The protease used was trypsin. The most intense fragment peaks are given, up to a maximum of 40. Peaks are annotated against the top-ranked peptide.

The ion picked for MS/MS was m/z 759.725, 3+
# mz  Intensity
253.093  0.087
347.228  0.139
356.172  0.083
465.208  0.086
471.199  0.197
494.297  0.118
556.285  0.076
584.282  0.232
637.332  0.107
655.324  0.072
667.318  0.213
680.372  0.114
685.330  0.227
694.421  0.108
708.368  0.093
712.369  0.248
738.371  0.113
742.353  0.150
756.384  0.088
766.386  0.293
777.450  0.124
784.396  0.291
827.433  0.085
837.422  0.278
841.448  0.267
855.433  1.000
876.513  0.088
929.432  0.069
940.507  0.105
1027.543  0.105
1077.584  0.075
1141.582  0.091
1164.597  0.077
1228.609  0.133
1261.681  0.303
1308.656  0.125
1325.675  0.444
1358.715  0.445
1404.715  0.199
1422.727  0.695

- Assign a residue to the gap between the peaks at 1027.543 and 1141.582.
  With a residue mass of 114.043, asparagine (N) matches the gap of 114.039.

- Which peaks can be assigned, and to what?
  347.228 y3
494.297 y4
694.421 y6
841.448 y7
940.507 y8
1027.543 y9
1141.582 y10
1228.609 y11
1325.675 y12
1422.727 y13
356.172 b3
471.199 b4
584.282 b5
685.330 b6
784.396 b7
855.433 b8
777.450 y7-64
876.513 y8-64
1261.681 y12-64
1308.656 y12-17
1404.715 y13-18
667.318 b6-18
766.386 b7-18
837.422 b8-18
556.285 a5
253.093 int. HD

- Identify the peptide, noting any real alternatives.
  1. FAHDITVAPPSNSVM[Oxidation]SLFSLK [99%]

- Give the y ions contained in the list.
  y3, y4, y6, y7, y8, y9, y10, y11, y12 and y13.

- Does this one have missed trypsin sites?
  Missed sites: 0.

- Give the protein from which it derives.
  L-xylulose reductase (SMACR_02649, A0A8S9A606), residues 10 to 30.

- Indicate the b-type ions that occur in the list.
  b3, b4, b5, b6, b7 and b8.